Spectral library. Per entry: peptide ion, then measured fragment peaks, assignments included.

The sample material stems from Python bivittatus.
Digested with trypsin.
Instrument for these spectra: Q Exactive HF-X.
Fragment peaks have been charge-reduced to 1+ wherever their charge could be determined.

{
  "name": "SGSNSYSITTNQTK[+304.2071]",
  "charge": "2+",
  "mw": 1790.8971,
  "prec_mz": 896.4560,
  "msms": {"1359.743": [7.21, "y(9)"], "1196.680": [36.87, "y(8)"], "1179.656": [6.55, "y(8)-NH3"], "1109.648": [23.47, "y(7)"], "996.564": [100.00, "y(6)"], "979.538": [11.55, "y(6)-NH3"], "978.554": [5.62, "y(6)-H2O"], "878.490": [6.81, "y(5)-NH3"], "794.469": [42.90, "y(4)"], "777.442": [6.64, "y(4)-NH3"], "680.426": [26.39, "y(3)"], "665.252": [5.66, "b(7)-H2O"], "663.399": [11.58, "y(3)-NH3"], "648.224": 5.64, "597.263": 5.96, "578.221": [8.57, "b(6)-H2O"], "561.193": 8.90, "560.210": 6.68, "552.368": [59.47, "y(2)"], "551.209": 10.32, "543.183": 5.93, "533.198": 10.76, "467.152": 7.01, "464.177": 6.23, "451.320": [50.24, "y(1)"], "446.167": 6.34, "433.167": [16.25, "b(5)"], "416.140": [6.66, "b(5)-NH3"], "415.157": [11.24, "b(5)-H2O"], "398.130": 10.00, "397.146": 6.76, "380.120": 6.13, "346.134": [11.52, "b(4)"], "328.125": [9.96, "b(4)-H2O"], "320.124": 7.77, "305.214": [5.47, "whole tag"], "230.170": 5.54, "202.082": [13.09, "SN internal"], "145.061": [5.84, "b(2)"], "136.076": [7.20, "imm(Y)"]}
}
ID confidence: almost certain

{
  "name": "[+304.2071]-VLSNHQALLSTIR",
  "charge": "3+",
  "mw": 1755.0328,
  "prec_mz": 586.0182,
  "msms": {"1739.012": 5.18, "1352.766": [5.22, "y(12)"], "1335.739": [4.15, "y(12)-NH3"], "1239.679": [5.02, "y(11)"], "1054.596": [13.88, "b(7)"], "1038.606": [7.62, "y(9)"], "1037.569": [4.96, "b(7)-NH3"], "1003.568": 6.16, "983.559": [18.99, "b(6)"], "966.533": [9.71, "b(6)-NH3"], "955.564": [5.33, "a(6)"], "901.547": [40.06, "y(8)"], "884.522": [10.54, "y(8)-NH3"], "883.536": [6.56, "y(8)-H2O"], "872.527": 19.45, "855.501": [27.12, "b(5)"], "838.473": [7.47, "b(5)-NH3"], "827.505": [12.27, "a(5)"], "810.479": 10.00, "773.488": [65.62, "y(7)"], "718.442": [48.90, "b(4)"], "702.451": [25.71, "y(6)"], "700.431": [8.75, "b(4)-H2O"], "690.447": [6.84, "a(4)"], "604.399": [13.09, "b(3)"], "592.327": 20.42, "589.367": [16.72, "y(5)"], "521.289": 13.49, "517.367": [10.88, "b(2)"], "476.283": [12.94, "y(4)"], "404.283": [20.45, "b(1)"], "376.288": [4.34, "a(1)"], "347.236": 4.90, "323.225": 11.85, "305.215": [9.78, "whole tag"], "288.203": [4.29, "y(2)"], "235.119": 4.61, "175.119": [19.29, "y(1)"], "136.076": 7.66, "110.072": [100.00, "imm(H)"]}
}
ID confidence: almost certain